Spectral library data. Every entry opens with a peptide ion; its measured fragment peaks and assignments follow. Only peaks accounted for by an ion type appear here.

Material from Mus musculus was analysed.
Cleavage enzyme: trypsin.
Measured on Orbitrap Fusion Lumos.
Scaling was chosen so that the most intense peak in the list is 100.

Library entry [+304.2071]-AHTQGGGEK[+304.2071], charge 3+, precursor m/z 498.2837
<pre>
110.071 45 H immonium
169.061 3 internal-GE-H2O
187.071 4 internal-GE
221.103 5 internal-HT-H2O
226.163 3 y1^2+
230.113 6 internal-TQ
239.114 4 internal-HT
281.679 4 y2-H2O^2+
305.214 20 whole tag
348.256 17 a1
371.712 5 b4^2+
376.251 100 b1
391.217 3 b5-H2O^2+
451.319 50 y1
485.315 19 a2
513.310 83 b2
562.351 6 y2-H2O
580.362 9 y2
586.360 18 a3
596.347 45 b3-H2O
614.357 31 b3
619.372 6 y3-H2O
637.383 24 y3
694.404 17 y4
724.406 11 b4-H2O
751.426 46 y5
799.437 7 b5
861.473 8 y6-H2O
862.458 11 y6-NH3
879.484 5 y6
913.480 4 b7
980.531 3 y7
1042.519 7 b8
</pre>
Confidence: 99%